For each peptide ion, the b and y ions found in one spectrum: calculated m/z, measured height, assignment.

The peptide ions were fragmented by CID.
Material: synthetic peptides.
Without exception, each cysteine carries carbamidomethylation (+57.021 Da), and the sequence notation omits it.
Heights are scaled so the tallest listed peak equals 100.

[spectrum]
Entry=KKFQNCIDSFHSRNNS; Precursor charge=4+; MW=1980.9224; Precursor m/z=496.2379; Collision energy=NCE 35
        mz  abundance assignment
   257.197          1         b2
   307.165         10       b7^3
   316.814          2       y8^3
   323.687          8       b5^2
   334.136          1         y3
   357.668         27       y6^2
   374.518          1       b9^3
   392.851          2      y10^3
   403.703          3       b6^2
   404.266          4         b3
   423.541          3      b10^3
   431.202          5       y7^2
   446.195          7      y11^3
   460.245         10       b7^2
   469.228         16      b11^3
   474.718         63       y8^2
   484.209         42      y12^3
   490.237          2         y4
   498.238          1      b12^3
   517.758         14       b8^2
   526.895          3      y13^3
   532.324        100         b4
   550.272          3      b13^3
   561.274          6       b9^2
   575.918         11      y14^3
   577.269         38         y5
   588.773         54      y10^2
   618.616         26      y15^3
   626.301         15      b15^3
   634.808          6      b10^2
   646.367          2         b5
   668.789         37      y11^2
   714.328         11         y6
   725.810         11      y12^2
   789.839          4      y13^2
   861.396          1         y7
   863.374          3      y14^2
   948.428          1         y8

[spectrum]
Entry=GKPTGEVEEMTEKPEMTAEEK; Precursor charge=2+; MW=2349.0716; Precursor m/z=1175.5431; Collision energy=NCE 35
        mz  abundance assignment
   476.235          3         y4
   570.288          3         b6
   577.283          4         y5
   669.357          4         b7
   708.323          6         y6
   798.399          5         b8
   837.366          2         y7
   927.442          7         b9
   934.419         52         y8
   937.929          1      b17^2
   973.448          1      b18^2
   983.935          5      y17^2
  1034.458          2      y18^2
  1037.969         13      b19^2
  1058.482         10        b10
  1062.514         24         y9
  1082.985        100      y19^2
  1102.490         24      b20^2
  1147.032          2      y20^2
  1159.530          4        b11
  1191.556          6        y10
  1288.573         23        b12
  1292.604         17        y11
  1416.667         29        b13
  1423.644         15        y12
  1552.687         12        y13
  1642.763          5        b15
  1681.729         13        y14
  1773.803          4        b16
  1780.798          7        y15
  1874.851          2        b17
  1909.841          1        y16
  1945.888          3        b18
  1966.862          3        y17

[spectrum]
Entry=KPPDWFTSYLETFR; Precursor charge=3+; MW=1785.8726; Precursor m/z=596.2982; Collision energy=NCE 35
        mz  abundance assignment
   226.155          1         b2
   276.642          2       y4^2
   322.187         10         y2
   323.208          2         b3
   333.184         11       y5^2
   386.195          2       b6^2
   414.716         16       y6^2
   423.235         28         y3
   436.719          9       b7^2
   438.235          2         b4
   458.232          8       y7^2
   480.235          9       b8^2
   508.756         10       y8^2
   552.278        100         y4
   561.766         34       b9^2
   582.290          9       y9^2
   618.308         27      b10^2
   624.314          2         b5
   665.362         53         y5
   675.330          3      y10^2
   682.830         24      b11^2
   733.354         14      b12^2
   771.382          9         b6
   781.370          4      y12^2
   806.888          4      b13^2
   828.425         20         y6
   829.896         16      y13^2
   872.430          9         b7
   915.457          9         y7
   959.462          9         b8
  1016.505          2         y8
  1122.526          8         b9
  1235.609          2        b10

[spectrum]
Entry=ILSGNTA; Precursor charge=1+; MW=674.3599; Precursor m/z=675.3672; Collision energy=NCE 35
        mz  abundance assignment
   227.175          2         b2
   305.146          5         y3
   314.207          8         b3
   362.167          4         y4
   371.229          2         b4
   449.199        100         y5
   485.272         59         b5
   562.283         11         y6
   586.320         90         b6

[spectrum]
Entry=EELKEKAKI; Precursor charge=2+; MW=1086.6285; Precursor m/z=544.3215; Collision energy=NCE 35
        mz  abundance assignment
   259.092          8         b2
   260.197          8         y2
   331.234          5         y3
   358.737          5       y6^2
   372.177          5         b3
   415.279         36       y7^2
   459.329         13         y4
   478.774        100       b8^2
   479.800         20       y8^2
   500.271          2         b4
   588.372         12         y5
   629.314          2         b5
   716.466         15         y6
   757.409          4         b6
   828.446          6         b7
   829.551         15         y7
   956.541          4         b8

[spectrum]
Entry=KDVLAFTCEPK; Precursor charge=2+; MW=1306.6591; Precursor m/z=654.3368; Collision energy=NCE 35
        mz  abundance assignment
   244.166         39         y2
   343.198         13         b3
   373.208          2         y3
   391.181          2       y6^2
   456.282         20         b4
   527.319         27         b5
   533.239         13         y4
   581.284          2      b10^2
   590.289          2      y10^2
   634.286         38         y5
   674.387         13         b6
   775.435          6         b7
   781.355         79         y6
   852.392        100         y7
   935.466          5         b8
   965.476         56         y8
  1064.508         90         b9
  1161.561          3        b10
  1179.571         64        y10

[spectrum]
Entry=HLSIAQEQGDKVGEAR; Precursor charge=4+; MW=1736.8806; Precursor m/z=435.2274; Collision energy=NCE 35
        mz  abundance assignment
   169.595          3       b3^2
   175.119          3         y1
   216.614          5       y4^2
   226.137          2       b4^2
   246.156         19         y2
   251.150          6         b2
   258.808          2       y7^3
   261.655         23       b5^2
   266.148          2       y5^2
   320.502         17       y9^3
   325.685         25       b6^2
   330.195          2       y6^2
   338.182          3         b3
   363.516         23      y10^3
   375.199          4         y3
   387.709          7       y7^2
   390.206         36       b7^2
   403.207          9      b11^3
   406.202         38      y11^3
   416.220        100       y8^2
   451.266         33         b4
   454.235         15       b8^2
   455.237          8      b13^3
   480.249         59       y9^2
   482.746          5       b9^2
   496.586          2      y14^3
   498.251          3      b14^3
   521.930          2      b15^3
   522.303         47         b5
   531.289          4         y5
   534.281          1      y15^3
   540.259          4      b10^2
   544.770         70      y10^2
   604.307         35      b11^2
   608.799         39      y11^2
   644.318          3      y12^2
   650.362         23         b6
   653.841          4      b12^2
   682.352          1      b13^2
   779.405          4         b7

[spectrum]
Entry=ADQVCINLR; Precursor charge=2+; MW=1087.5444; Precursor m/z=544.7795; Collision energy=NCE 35
        mz  abundance assignment
   175.119          5         y1
   187.071          3         b2
   258.169         12       y4^2
   288.203          8         y2
   315.130         24         b3
   338.184          1       y5^2
   387.718          2       y6^2
   402.246         33         y3
   414.198         29         b4
   451.747         36       y7^2
   509.261          6       y8^2
   515.330         23         y4
   574.229          9         b5
   675.361        100         y5
   687.313         16         b6
   774.429         37         y6
   801.356          4         b7
   902.488          3         y7
   914.440          6         b8

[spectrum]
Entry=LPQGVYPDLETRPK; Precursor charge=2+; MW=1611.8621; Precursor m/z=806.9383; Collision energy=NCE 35
        mz  abundance assignment
   244.166          1         y2
   339.203          2         b3
   396.224          4         b4
   400.267          1         y3
   478.264          9       y8^2
   495.293         13         b5
   501.314         15         y4
   559.796          3       y9^2
   630.357         16         y5
   637.841          7      y11^2
   658.356         21         b6
   685.359          7      b12^2
   701.870         14      y12^2
   733.886          4      b13^2
   743.441         40         y6
   750.396         63      y13^2
   755.409          2         b7
   858.468          6         y7
   870.436         14         b8
   955.521        100         y8
   983.520          2         b9
  1112.562          8        b10
  1118.584         77         y9
  1217.652          7        y10
  1274.674         24        y11
  1369.711          6        b12
  1402.733          6        y12

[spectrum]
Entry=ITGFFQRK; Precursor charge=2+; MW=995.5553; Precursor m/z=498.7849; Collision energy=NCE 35
        mz  abundance assignment
   147.113          1         y1
   215.139         10         b2
   272.160          2         b3
   289.674          3       y4^2
   303.214          4         y2
   363.208          4       y5^2
   391.719         83       y6^2
   419.229          2         b4
   425.732          4       b7^2
   431.272          9         y3
   442.243        100       y7^2
   566.297          2         b5
   578.341         26         y4
   725.409          7         y5
   782.431         44         y6
   850.457          5         b7
   883.478          8         y7

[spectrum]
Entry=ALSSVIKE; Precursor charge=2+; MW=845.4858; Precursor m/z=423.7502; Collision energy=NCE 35
        mz  abundance assignment
   148.060         14         y1
   185.128         31         b2
   272.160          7         b3
   276.155         17         y2
   331.690          3       y6^2
   350.224          6       b7^2
   359.193          2         b4
   388.232          1       y7^2
   389.239         23         y3
   458.261         14         b5
   488.308          7         y4
   571.345         19         b6
   575.340         11         y5
   662.372        100         y6
   699.440         28         b7

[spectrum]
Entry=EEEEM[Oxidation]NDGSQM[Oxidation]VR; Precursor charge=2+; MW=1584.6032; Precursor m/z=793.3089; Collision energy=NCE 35
        mz  abundance assignment
   259.092          9         b2
   274.187         21         y2
   388.135         11         b3
   421.223         55         y3
   517.178          4         b4
   535.224          5       y9^2
   549.281         38         y4
   599.745         27      y10^2
   636.313         36         y5
   664.213         34         b5
   693.335        100         y6
   728.788         11      y12^2
   778.256         12         b6
   808.362         34         y7
   893.283         16         b7
   922.405         43         y8
  1037.336          5         b9
  1069.440         36         y9
  1165.395          7        b10
  1198.483         11        y10
  1312.430          7        b11
  1327.525          2        y11
  1411.499         16        b12
  1456.568          4        y12